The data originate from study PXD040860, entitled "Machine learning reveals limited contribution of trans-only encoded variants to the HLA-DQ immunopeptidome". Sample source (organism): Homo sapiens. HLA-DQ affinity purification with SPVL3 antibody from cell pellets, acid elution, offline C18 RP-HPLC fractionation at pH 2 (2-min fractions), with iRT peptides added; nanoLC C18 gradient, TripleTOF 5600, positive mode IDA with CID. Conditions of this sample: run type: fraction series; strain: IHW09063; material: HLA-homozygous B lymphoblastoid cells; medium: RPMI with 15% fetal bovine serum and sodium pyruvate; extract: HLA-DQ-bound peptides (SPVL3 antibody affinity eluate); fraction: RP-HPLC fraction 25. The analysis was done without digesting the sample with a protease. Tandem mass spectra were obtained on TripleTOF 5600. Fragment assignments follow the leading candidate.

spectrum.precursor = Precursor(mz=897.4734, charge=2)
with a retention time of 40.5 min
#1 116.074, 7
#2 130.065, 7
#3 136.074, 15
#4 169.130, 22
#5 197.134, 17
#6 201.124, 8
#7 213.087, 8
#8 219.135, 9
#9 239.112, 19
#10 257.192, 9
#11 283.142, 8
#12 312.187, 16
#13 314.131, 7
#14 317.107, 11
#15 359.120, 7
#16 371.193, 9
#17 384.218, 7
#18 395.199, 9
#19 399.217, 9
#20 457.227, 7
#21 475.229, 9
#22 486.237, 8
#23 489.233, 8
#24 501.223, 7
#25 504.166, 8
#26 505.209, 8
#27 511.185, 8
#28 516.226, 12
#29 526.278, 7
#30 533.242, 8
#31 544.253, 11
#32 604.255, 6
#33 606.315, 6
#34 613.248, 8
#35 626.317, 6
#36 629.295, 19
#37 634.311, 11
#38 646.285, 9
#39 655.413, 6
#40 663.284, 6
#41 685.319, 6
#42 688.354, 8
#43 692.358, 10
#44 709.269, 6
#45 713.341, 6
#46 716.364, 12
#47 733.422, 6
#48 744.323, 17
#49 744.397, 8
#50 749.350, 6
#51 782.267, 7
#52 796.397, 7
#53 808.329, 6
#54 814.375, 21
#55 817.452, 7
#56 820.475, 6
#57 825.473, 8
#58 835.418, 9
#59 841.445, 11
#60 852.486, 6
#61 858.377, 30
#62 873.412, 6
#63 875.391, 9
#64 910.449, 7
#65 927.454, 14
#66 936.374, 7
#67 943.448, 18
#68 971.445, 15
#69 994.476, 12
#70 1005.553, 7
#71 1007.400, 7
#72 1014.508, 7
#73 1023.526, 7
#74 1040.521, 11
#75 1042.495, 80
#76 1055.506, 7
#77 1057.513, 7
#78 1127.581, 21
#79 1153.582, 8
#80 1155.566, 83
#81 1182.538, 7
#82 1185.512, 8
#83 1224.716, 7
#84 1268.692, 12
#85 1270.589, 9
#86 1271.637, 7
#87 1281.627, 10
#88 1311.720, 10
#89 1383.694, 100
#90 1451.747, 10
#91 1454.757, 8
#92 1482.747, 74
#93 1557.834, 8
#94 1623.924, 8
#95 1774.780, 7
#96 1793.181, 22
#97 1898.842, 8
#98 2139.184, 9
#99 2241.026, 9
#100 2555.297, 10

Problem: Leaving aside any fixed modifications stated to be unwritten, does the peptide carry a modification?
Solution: None.

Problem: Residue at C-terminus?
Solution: Proline [P].

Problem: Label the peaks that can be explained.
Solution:
116.074: y1 +P
312.187: y3 +PV
526.278: y5 +DV
629.295: b5
744.323: b6 +D
858.377: b7 +N
971.445: b8 +I
486.237: b8^2
1042.495: b9 +A
1155.566: b10 +I
1268.692: b11 +I
1383.694: b12 +D
692.358: b12^2
1482.747: b13 +V
197.134: y2-18
626.317: b11-17^2
201.124: a2
943.448: a8
1014.508: a9
1127.581: a10
1454.757: a13

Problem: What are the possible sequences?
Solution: {"DIREDDNIAIIDVPVP": 0.99}